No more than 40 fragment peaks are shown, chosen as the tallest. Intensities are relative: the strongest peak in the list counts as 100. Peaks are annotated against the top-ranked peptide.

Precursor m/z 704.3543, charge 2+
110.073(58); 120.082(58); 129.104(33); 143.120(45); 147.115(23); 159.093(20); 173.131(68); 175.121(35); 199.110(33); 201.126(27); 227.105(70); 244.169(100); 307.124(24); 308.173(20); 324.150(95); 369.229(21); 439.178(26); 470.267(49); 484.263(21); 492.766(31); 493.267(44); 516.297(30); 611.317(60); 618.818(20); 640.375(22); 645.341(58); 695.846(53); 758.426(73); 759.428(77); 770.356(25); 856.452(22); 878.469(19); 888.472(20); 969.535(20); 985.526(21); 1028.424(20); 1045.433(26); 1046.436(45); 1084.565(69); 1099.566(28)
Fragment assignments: 147.115 is y1, 244.169 is y2, 470.267 is y4, 640.375 is y6, 856.452 is y8, 969.535 is y9, 1084.565 is y10, 611.317 is y11 2+, 324.150 is b2, 439.178 is b3, 129.104 is y1-H2O, 695.846 is parent-NH3 2+, 110.073 is H immonium, 159.093 is W immonium
Putative peptide: WHDITDGLPEPK
Certainty: 0.45
Not ruled out: WHDLTDGLPEPK - 0.45
Observed mass: 1406.694 Da

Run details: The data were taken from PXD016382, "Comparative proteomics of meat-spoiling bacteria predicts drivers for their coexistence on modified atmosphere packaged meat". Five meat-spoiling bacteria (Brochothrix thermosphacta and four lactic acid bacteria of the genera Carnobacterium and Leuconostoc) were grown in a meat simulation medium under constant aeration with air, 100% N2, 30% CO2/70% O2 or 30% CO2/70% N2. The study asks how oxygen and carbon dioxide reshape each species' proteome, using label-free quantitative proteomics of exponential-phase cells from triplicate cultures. The sample: material: bacterial cells; medium: meat simulation medium; time: exponential growth phase. Digestion was done with trypsin. The spectra come from Q Exactive HF-X, and fragmentation was by HCD.